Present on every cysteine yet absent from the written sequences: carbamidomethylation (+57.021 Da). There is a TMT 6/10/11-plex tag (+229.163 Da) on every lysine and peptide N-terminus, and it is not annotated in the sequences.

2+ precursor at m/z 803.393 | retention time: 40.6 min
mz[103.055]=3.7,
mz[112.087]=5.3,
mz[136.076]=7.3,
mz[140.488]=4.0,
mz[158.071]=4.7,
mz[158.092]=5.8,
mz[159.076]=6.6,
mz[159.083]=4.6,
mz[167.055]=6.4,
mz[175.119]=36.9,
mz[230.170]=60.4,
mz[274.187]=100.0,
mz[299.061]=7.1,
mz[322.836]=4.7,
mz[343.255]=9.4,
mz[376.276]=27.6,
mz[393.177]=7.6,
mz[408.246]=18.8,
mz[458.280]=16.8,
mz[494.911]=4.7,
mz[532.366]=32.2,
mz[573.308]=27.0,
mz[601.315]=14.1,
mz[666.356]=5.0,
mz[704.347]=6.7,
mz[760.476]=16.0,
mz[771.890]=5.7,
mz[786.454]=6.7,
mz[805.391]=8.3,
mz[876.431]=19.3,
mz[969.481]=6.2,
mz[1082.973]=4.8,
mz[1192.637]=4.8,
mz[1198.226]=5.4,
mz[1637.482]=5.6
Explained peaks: y1 +R 175.12 | y2 +V 274.19 | b1 +I 343.26 | b2 +D 458.28 | b3 +D 573.31 | b4 +M 704.35 | b5 +T 805.39 | b6 +A 876.43 | y1-NH3 158.09 | y6-CH4SO 666.36 | y9-CH4SO 969.48 | imm R-NH3 112.09 | whole tag 230.17
Interpretation: IDDMTAPPM(ox)DVR
Certainty: very high
Modified residues: oxidation on M9; Monoisotopic mass: 1604.7741 Da; Share of listed intensity explained: 60%; Cleavages seen: 8 of 11; Source protein: Replication protein A 32 kDa subunit (Rpa2, Q62193); Position in protein: 94-105; Organism: Mus musculus; Measured neutral mass: 1604.771 Da; Order not shown by the fragments: P7-D10

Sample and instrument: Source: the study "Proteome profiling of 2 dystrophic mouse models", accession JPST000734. The sample was prepared from Mus musculus. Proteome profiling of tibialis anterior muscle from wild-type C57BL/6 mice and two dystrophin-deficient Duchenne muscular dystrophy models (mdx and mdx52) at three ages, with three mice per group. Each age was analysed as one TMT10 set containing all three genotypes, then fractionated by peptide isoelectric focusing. Conditions of this sample: strain: C57BL/6 background; material: tibialis anterior muscle; health: mixed: healthy and Duchenne muscular dystrophy models; multiplexed genotypes: wild type, mdx, mdx52 (3 mice each); fraction: IEF fraction 06. Proteolysis was carried out with trypsin. Fragmentation was carried out by HCD, with Q Exactive as the instrument.